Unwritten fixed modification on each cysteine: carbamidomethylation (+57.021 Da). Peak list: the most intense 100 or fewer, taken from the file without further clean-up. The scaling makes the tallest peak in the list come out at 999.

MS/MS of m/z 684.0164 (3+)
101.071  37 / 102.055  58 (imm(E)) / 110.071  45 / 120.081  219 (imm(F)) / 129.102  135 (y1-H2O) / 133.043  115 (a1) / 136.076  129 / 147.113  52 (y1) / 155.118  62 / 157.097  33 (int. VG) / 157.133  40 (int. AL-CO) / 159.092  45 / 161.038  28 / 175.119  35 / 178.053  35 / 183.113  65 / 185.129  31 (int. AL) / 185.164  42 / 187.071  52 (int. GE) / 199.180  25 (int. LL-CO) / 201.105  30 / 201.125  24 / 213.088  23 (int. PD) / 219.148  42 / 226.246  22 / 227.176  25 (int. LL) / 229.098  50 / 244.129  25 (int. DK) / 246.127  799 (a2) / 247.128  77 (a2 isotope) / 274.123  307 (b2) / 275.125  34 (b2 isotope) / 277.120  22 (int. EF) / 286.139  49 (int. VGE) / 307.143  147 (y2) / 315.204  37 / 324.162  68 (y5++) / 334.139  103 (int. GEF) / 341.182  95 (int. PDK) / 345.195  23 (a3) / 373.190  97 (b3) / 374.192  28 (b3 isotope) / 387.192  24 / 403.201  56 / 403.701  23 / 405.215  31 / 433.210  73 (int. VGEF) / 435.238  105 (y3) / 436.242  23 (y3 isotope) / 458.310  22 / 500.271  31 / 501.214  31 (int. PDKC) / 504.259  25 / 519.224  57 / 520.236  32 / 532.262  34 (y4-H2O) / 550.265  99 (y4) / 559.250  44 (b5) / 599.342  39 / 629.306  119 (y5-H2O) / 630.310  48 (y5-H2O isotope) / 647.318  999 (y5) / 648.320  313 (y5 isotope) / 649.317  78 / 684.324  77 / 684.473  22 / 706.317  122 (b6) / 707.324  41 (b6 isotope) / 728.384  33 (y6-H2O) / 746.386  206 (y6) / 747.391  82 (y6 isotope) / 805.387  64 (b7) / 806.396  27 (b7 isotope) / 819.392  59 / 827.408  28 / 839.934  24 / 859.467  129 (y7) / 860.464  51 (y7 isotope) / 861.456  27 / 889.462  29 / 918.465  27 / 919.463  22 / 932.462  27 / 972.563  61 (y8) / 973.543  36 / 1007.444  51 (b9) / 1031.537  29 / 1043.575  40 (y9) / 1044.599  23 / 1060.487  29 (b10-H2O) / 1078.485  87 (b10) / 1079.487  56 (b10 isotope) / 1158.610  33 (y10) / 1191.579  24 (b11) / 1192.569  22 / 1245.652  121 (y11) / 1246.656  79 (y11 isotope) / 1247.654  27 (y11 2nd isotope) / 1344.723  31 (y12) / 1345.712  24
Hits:
#1 CLVGEFVSDALLVPDKCK, secure
Mods: only the fixed ones | Chemical formula: C90H148N22O28S2 | Calculated mass: 2049.0275 Da | Error: -0.1 ppm | Matched intensity: 79% | Cleavages seen: 15 of 17 | Source protein: Amyloid-beta precursor protein (APP, P05067) | Location: 117-134 | Protein's organism: Homo sapiens

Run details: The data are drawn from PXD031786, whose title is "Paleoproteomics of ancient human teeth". The sample is from Homo sapiens. The sample: material: ancient tooth. Digested with trypsin. Instrument used: Orbitrap Exploris 480.